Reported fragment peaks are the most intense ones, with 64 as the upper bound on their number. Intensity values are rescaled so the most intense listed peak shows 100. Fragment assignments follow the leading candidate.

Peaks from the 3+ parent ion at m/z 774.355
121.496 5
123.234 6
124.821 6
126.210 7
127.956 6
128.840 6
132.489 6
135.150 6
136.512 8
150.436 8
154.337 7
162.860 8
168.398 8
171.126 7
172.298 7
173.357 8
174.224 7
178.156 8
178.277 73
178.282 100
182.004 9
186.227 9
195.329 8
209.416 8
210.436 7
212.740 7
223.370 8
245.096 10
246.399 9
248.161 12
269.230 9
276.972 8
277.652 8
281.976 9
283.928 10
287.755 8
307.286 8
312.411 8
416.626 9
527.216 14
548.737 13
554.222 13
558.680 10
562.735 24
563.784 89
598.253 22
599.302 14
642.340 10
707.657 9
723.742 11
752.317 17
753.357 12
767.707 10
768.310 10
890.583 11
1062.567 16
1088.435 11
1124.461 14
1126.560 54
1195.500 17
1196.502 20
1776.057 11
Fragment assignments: {"y9(2+)": 563.784, "y9": 1126.560, "b12(2+)": 562.735, "b13(2+)": 598.253, "b13 iso1": 1196.502, "b13": 1195.500, "b8": 752.317, "y9-64": 1062.567, "b12": 1124.461, "b11(2+)": 527.216, "y10(2+)": 599.302, "b12-17(2+)": 554.222, "y2": 248.161}
Suggested sequence: ANSGHPGMPM(ox)GAAPM(ox)AYTLWTK (confidence 0.45) or ANSGHPGM(ox)PMGAAPM(ox)AYTLWTK (confidence 0.15)
Same sequence; the site is what is uncertain.
Measured neutral mass: 2320.043 Da

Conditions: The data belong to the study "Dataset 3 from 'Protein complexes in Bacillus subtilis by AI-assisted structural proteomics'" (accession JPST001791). Material from Bacillus subtilis subsp. subtilis str. 168 was analysed. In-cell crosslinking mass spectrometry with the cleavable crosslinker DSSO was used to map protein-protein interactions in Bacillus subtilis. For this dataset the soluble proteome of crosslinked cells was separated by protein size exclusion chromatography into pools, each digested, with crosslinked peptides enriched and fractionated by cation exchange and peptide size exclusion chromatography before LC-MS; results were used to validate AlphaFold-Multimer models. The sample: strain: 168; material: cells, soluble proteome; treatment: in-cell crosslinking with DSSO; extract: crosslinked peptides enriched by cation exchange and size exclusion chromatography. The proteins had been digested by trypsin. Measurements were performed with Orbitrap Fusion Lumos as the instrument.